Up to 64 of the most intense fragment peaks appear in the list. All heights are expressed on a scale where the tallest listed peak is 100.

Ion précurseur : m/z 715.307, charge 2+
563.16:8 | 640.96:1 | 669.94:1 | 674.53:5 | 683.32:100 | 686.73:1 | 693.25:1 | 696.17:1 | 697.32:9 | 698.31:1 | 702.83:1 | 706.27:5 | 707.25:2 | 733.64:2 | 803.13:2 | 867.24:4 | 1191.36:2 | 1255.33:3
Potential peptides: unidentified
Precursor neutral mass: 1428.599 Da

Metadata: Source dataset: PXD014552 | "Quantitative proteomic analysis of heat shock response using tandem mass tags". The biological material was derived from Saccharomyces cerevisiae. Sample details: run type: fraction series; method: TMT 2-plex, multinotch SPS-MS3, Orbitrap Fusion; fraction: fraction 10. Fragment m/z values are accurate only to about 0.5.